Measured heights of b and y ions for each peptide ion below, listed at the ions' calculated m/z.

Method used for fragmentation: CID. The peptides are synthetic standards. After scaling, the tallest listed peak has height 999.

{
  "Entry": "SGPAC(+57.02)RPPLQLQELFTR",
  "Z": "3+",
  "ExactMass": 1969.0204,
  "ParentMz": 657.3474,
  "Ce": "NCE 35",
  "masses": [212.121, 242.114, 276.167, 313.151, 315.145, 333.184, 397.214, 412.198, 423.235, 453.756, 468.740, 473.181, 517.785, 532.769, 536.319, 574.327, 589.311, 629.282, 653.340, 665.362, 671.380, 717.862, 726.335, 749.430, 774.404, 793.420, 823.388, 829.446, 847.938, 864.964, 898.462, 906.504, 913.491, 936.472, 942.001, 1034.563, 1064.531, 1147.647, 1177.615, 1244.700, 1341.753],
  "heights": [3, 48, 29, 72, 4, 4, 27, 12, 107, 31, 88, 49, 60, 209, 133, 10, 275, 252, 1, 152, 257, 140, 5, 400, 92, 207, 11, 999, 60, 389, 61, 157, 259, 60, 8, 39, 45, 6, 16, 4, 3],
  "ion": ["y3 2+", "b3", "y2", "b4", "b6 2+", "y5 2+", "y6 2+", "b8 2+", "y3", "y7 2+", "b9 2+", "b5", "y8 2+", "b10 2+", "y4", "y9 2+", "b11 2+", "b6", "b12 2+", "y5", "y11 2+", "b13 2+", "b7", "y12 2+", "b14 2+", "y6", "b8", "y13 2+", "b15 2+", "y14 2+", "b16 2+", "y7", "y15 2+", "b9", "y16 2+", "y8", "b10", "y9", "b11", "y10", "y11"]
}

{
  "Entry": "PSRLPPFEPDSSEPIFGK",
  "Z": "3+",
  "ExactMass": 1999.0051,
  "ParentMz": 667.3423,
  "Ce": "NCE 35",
  "masses": [204.134, 276.169, 281.173, 324.695, 341.193, 351.203, 389.211, 398.229, 454.277, 462.751, 464.287, 490.240, 511.277, 538.767, 551.330, 561.340, 568.790, 603.288, 612.306, 648.383, 655.822, 676.822, 690.382, 720.344, 725.348, 768.870, 773.875, 777.414, 795.451, 825.412, 830.417, 864.446, 898.946, 908.467, 924.494, 927.457, 951.983, 979.473, 1021.547, 1076.526, 1136.573, 1205.568, 1223.605, 1310.638, 1352.637, 1439.680, 1449.690],
  "heights": [16, 20, 4, 49, 45, 68, 12, 44, 80, 483, 13, 5, 85, 999, 43, 228, 119, 90, 118, 54, 183, 6, 76, 163, 36, 23, 126, 108, 181, 83, 35, 192, 132, 30, 914, 31, 45, 84, 6, 500, 7, 22, 1, 1, 3, 2, 2],
  "ion": ["y2", "b5 2+", "y5 2+", "b6 2+", "b3", "y3", "y7 2+", "b7 2+", "b4", "b8 2+", "y4", "y9 2+", "b9 2+", "y10 2+", "b5", "y5", "b10 2+", "y11 2+", "b11 2+", "b6", "b12 2+", "y12 2+", "y6", "b13 2+", "y13 2+", "b14 2+", "y14 2+", "y7", "b7", "b15 2+", "y15 2+", "y8", "b16 2+", "y16 2+", "b8", "b17 2+", "y17 2+", "y9", "b9", "y10", "b10", "y11", "b11", "b12", "y12", "b13", "y13"]
}

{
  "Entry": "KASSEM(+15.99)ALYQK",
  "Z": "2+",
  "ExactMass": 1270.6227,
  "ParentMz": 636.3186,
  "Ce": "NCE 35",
  "masses": [200.139, 252.127, 275.171, 287.171, 361.163, 374.203, 385.199, 417.705, 438.235, 449.721, 493.237, 499.237, 503.246, 536.753, 551.319, 563.266, 572.271, 622.356, 650.281, 721.319, 769.391, 834.403, 898.434, 985.466, 997.466, 1072.498, 1125.525, 1143.535],
  "heights": [79, 3, 214, 31, 15, 24, 11, 29, 657, 14, 39, 41, 154, 14, 188, 99, 51, 232, 70, 191, 321, 741, 125, 178, 493, 738, 464, 999],
  "ion": ["b2", "b5 2+", "y2", "b3", "b7 2+", "b4", "y6 2+", "b8 2+", "y3", "y7 2+", "y8 2+", "b9 2+", "b5", "y9 2+", "y4", "b10 2+", "y10 2+", "y5", "b6", "b7", "y6", "b8", "y7", "y8", "b9", "y9", "b10", "y10"]
}

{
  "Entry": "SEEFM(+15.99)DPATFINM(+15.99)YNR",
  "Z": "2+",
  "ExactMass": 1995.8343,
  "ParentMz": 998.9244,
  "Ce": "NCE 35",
  "masses": [289.162, 346.124, 452.225, 493.193, 573.274, 599.261, 621.800, 640.228, 679.314, 713.304, 752.832, 755.255, 826.366, 826.388, 852.308, 890.887, 923.345, 955.408, 973.456, 1024.393, 1074.504, 1145.541, 1171.461, 1242.594, 1284.545, 1357.620, 1398.588, 1504.656, 1545.624, 1651.724, 1708.687, 1822.730],
  "heights": [22, 38, 106, 49, 3, 88, 74, 74, 23, 758, 54, 467, 680, 680, 10, 187, 229, 19, 524, 221, 423, 36, 176, 999, 350, 356, 50, 64, 71, 8, 33, 45],
  "ion": ["y2", "b3", "y3", "b4", "y9 2+", "y4", "y10 2+", "b5", "y11 2+", "y5", "y12 2+", "b6", "y13 2+", "y6", "b7", "y14 2+", "b8", "y15 2+", "y7", "b9", "y8", "y9", "b10", "y10", "b11", "y11", "b12", "y12", "b13", "y13", "b14", "b15"]
}

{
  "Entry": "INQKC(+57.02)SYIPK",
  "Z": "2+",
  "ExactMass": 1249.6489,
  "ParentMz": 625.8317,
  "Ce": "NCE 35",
  "masses": [228.134, 244.166, 304.176, 356.193, 357.250, 366.179, 384.191, 447.711, 484.288, 504.253, 512.268, 520.313, 552.779, 569.290, 607.345, 644.318, 731.350, 767.376, 894.414, 895.471, 1007.498, 1023.529, 1104.551, 1137.572],
  "heights": [42, 566, 3, 56, 75, 1, 5, 14, 26, 83, 105, 40, 85, 490, 215, 48, 23, 417, 130, 300, 999, 135, 188, 10],
  "ion": ["b2", "y2", "y5 2+", "b3", "y3", "b6 2+", "y6 2+", "b7 2+", "b4", "b8 2+", "y8 2+", "y4", "b9 2+", "y9 2+", "y5", "b5", "b6", "y6", "b7", "y7", "b8", "y8", "b9", "y9"]
}

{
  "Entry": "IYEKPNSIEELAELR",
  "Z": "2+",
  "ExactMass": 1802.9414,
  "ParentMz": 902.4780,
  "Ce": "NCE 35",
  "masses": [277.155, 288.203, 406.197, 417.246, 430.230, 473.256, 486.772, 488.283, 530.288, 534.292, 537.777, 587.309, 601.367, 602.298, 631.345, 635.836, 694.359, 699.883, 730.409, 745.388, 758.880, 764.404, 815.422, 832.420, 845.936, 859.452, 945.504, 972.536, 1059.568, 1074.547, 1173.611, 1203.589, 1270.664, 1316.673, 1387.710, 1398.759, 1516.753, 1527.801, 1629.837, 1690.865],
  "heights": [24, 28, 46, 13, 1, 1, 2, 27, 1, 16, 1, 3, 44, 7, 8, 27, 1, 183, 44, 15, 2, 90, 3, 10, 71, 86, 20, 37, 45, 18, 38, 19, 999, 17, 12, 34, 35, 26, 10, 1],
  "ion": ["b2", "y2", "b3", "y3", "y7 2+", "b8 2+", "y8 2+", "y4", "y9 2+", "b4", "b9 2+", "y10 2+", "y5", "b10 2+", "b5", "y11 2+", "b12 2+", "y12 2+", "y6", "b6", "b13 2+", "y13 2+", "b14 2+", "b7", "y14 2+", "y7", "b8", "y8", "y9", "b9", "y10", "b10", "y11", "b11", "b12", "y12", "b13", "y13", "b14", "y14"]
}

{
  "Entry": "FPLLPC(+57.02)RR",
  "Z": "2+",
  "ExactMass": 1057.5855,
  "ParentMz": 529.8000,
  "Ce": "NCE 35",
  "masses": [175.119, 245.128, 294.655, 331.220, 351.197, 358.213, 407.739, 442.744, 456.266, 471.297, 568.349, 588.303, 701.388, 728.380, 814.472, 884.481, 911.524],
  "heights": [258, 268, 109, 36, 266, 416, 279, 143, 999, 399, 38, 745, 261, 47, 110, 401, 63],
  "ion": ["y1", "b2", "y4 2+", "y2", "y5 2+", "b3", "y6 2+", "b7 2+", "y7 2+", "b4", "b5", "y4", "y5", "b6", "y6", "b7", "y7"]
}

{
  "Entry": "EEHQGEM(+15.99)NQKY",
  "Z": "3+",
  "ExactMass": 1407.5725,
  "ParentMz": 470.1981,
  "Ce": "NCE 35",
  "masses": [182.081, 259.092, 276.642, 310.176, 350.160, 396.151, 414.681, 438.235, 443.192, 507.221, 524.210, 552.278, 614.257, 640.272, 699.313, 710.274, 1099.411],
  "heights": [925, 151, 21, 468, 999, 44, 115, 328, 866, 382, 51, 812, 211, 34, 492, 101, 37],
  "ion": ["y1", "b2", "y4 2+", "y2", "y5 2+", "b3", "y6 2+", "y3", "y7 2+", "y8 2+", "b4", "y4", "b10 2+", "y10 2+", "y5", "b6", "b9"]
}